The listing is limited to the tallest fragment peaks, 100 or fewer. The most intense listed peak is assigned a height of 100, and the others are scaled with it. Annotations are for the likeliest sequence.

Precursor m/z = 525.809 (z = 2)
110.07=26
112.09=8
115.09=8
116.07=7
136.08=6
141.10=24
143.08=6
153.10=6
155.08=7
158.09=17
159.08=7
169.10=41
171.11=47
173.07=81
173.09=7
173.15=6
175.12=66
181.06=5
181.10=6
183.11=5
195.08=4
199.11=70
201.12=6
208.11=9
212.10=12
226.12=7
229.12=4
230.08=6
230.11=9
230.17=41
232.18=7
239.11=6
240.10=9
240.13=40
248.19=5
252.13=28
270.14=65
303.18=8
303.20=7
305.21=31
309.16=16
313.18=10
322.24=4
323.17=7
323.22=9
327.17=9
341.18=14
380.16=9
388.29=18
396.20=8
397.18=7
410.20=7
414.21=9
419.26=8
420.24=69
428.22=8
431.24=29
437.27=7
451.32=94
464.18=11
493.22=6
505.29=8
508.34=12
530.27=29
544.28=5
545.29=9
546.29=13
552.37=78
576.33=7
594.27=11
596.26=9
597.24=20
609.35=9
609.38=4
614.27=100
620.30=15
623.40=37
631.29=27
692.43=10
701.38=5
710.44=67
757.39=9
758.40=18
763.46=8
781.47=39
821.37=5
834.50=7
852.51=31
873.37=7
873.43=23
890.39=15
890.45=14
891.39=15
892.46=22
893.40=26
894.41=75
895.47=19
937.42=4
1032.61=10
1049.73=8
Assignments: 451.32 y1, 552.37 y2, 623.40 y3, 710.44 y4, 781.47 y5, 852.51 y6, 199.11 b2, 270.14 b3, 341.18 b4, 428.22 b5, 692.43 y4-18, 763.46 y5-18, 834.50 y6-18, 181.10 b2-18, 252.13 b3-18, 323.17 b4-18, 410.20 b5-18, 171.11 a2, 313.18 a4, 212.10 int AAS-18, 230.11 int AAS, 240.13 int PAA, 327.17 int PAAS, 305.21 intact tag
Proposed peptide: TPAASATK(tmtpro)
Assignment confidence: 0.99
Modifications: a TMTpro tag on K8
Matched intensity: 38%
Bond coverage: 6 of 7
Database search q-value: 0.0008
Protein match: Nucleolus and neural progenitor protein (Nepro, Q8R2U2)
Organism: Mus musculus

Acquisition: The origin of the sample is Mus musculus. The sample: material: chondrocytes; extract: total protein (unenriched); fraction: 04. Protease for the digest: trypsin. Tandem mass spectra were obtained on Orbitrap Fusion Lumos.